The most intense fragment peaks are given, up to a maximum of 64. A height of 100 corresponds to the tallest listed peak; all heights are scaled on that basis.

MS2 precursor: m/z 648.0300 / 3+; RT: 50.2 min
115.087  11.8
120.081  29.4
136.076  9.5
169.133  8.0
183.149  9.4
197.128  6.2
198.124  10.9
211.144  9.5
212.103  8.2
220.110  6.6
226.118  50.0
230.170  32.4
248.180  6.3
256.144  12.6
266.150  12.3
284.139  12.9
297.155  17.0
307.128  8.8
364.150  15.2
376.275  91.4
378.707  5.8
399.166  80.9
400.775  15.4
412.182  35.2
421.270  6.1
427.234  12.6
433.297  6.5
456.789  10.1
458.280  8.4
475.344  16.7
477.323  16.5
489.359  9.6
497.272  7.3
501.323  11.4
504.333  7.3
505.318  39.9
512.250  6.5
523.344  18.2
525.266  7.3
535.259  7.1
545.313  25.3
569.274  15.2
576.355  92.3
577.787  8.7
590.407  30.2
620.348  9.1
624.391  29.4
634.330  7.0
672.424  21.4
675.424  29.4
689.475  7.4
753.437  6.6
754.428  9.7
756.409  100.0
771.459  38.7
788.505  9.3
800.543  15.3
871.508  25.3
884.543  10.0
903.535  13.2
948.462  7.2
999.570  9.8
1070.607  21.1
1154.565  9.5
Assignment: [+229.1629]-Q[+0.9840]VSPNPWDLVAEK[+229.1629] (confidence 98%)
Mass error: +3.5 ppm
Intensity explained: 43%
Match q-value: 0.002
Protein's organism: Oceanidesulfovibrio marinus
Precursor neutral mass: 1941.068 Da
Residues the ladder does not order: Q1-V2, P4-N5, P6-W7
Explained peaks:
115.087  11.8 "?"
120.081  29.4 "?"
136.076  9.5 "?"
169.133  8.0 "?"
183.149  9.4 "?"
197.128  6.2 "?"
198.124  10.9 "?"
211.144  9.5 "?"
212.103  8.2 "?"
220.110  6.6 "?"
226.118  50.0 "?"
230.170  32.4 "whole tag"
248.180  6.3 "?"
256.144  12.6 "?"
266.150  12.3 "?"
284.139  12.9 "?"
297.155  17.0 "?"
307.128  8.8 "?"
364.150  15.2 "?"
376.275  91.4 "y1"
378.707  5.8 "?"
399.166  80.9 "internal PWD"
400.775  15.4 "?"
412.182  35.2 "?"
421.270  6.1 "?"
427.234  12.6 "?"
433.297  6.5 "?"
456.789  10.1 "?"
458.280  8.4 "b2"
475.344  16.7 "?"
477.323  16.5 "?"
489.359  9.6 "?"
497.272  7.3 "?"
501.323  11.4 "?"
504.333  7.3 "?"
505.318  39.9 "y2"
512.250  6.5 "internal PWDL"
523.344  18.2 "?"
525.266  7.3 "?"
535.259  7.1 "?"
545.313  25.3 "b3"
569.274  15.2 "?"
576.355  92.3 "y3"
577.787  8.7 "?"
590.407  30.2 "?"
620.348  9.1 "?"
624.391  29.4 "?"
634.330  7.0 "?"
672.424  21.4 "?"
675.424  29.4 "y4"
689.475  7.4 "?"
753.437  6.6 "?"
754.428  9.7 "?"
756.409  100.0 "b5"
771.459  38.7 "?"
788.505  9.3 "y5"
800.543  15.3 "?"
871.508  25.3 "?"
884.543  10.0 "?"
903.535  13.2 "y6"
948.462  7.2 "?"
999.570  9.8 "?"
1070.607  21.1 "?"
1154.565  9.5 "b8"

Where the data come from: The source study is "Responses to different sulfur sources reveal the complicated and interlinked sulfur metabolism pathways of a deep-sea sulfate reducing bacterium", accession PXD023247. In terms of species, the sample is from Oceanidesulfovibrio marinus. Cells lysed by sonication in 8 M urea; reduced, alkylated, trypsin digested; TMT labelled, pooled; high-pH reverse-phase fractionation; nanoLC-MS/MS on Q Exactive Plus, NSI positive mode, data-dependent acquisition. Sample details: run type: fraction series; strain: CS1; material: cells. The peptides come from proteins digested with trypsin. Spectra were acquired by HCD fragmentation; the instrument was Q Exactive Plus.